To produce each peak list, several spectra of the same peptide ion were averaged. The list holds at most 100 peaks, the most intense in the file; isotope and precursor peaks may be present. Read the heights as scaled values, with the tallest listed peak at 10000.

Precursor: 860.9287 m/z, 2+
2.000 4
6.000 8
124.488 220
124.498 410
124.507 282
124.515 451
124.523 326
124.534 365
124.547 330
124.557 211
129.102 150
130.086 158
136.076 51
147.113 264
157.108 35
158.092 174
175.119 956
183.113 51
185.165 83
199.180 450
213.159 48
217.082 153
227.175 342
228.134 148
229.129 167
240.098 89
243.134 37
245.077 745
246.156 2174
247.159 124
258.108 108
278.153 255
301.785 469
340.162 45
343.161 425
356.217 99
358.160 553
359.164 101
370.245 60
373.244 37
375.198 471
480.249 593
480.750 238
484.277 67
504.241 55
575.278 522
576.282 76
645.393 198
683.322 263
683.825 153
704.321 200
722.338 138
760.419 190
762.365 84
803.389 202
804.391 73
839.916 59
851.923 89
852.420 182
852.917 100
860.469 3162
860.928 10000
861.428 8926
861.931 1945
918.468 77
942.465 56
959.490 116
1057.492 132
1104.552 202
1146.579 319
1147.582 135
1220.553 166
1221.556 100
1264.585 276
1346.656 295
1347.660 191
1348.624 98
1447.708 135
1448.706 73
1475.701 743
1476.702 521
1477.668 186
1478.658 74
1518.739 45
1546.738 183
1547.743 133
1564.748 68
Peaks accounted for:
136.076  immonium Y
157.108  y1-H2O+
158.092  y1-NH3+
175.119  y1+
199.180  a2+
227.175  b2+
229.129  y2-NH3+
240.098  int. EQ-H2O
243.134  int. LE
246.156  y2+
247.159  y2+ isotope
258.108  int. EQ
356.217  b3+
375.198  y3+
480.249  y8++
480.750  y8++ isotope
484.277  b4+
504.241  y4+
575.278  y5+
576.282  y5+ isotope
683.322  y11++
683.825  y11++ isotope
704.321  y6+
762.365  b6+
803.389  y7+
804.391  y7+ isotope
851.923  parent-H2O++
852.420  parent-NH3++
852.917  parent-NH3++ isotope
860.928  parent++
861.428  parent++ isotope
861.931  parent++ 2nd isotope
918.468  b7+
942.465  y8-NH3+
959.490  y8+
1057.492  y9-NH3+
1146.579  b9+
1147.582  b9+ isotope
1220.553  y10-NH3+
1221.556  y10-NH3+ isotope
1346.656  b11+
1347.660  b11+ isotope
1348.624  y11-NH3+
1447.708  a12+
1448.706  a12+ isotope
1475.701  b12+
1476.702  b12+ isotope
1518.739  a13+
1546.738  b13+
1547.743  b13+ isotope
Interpretation: LLEQYDRVEAEEAR
ID confidence: 99%
Formula: C73H117N21O27 | Matched intensity: 75% | Cleavages seen: 11 of 13 | From protein: RNA polymerase sigma factor RpoD (rpoD, P00579) | Protein positions: 144-157

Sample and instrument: The sample was taken from Escherichia coli. The spectra were recorded with HCD fragmentation.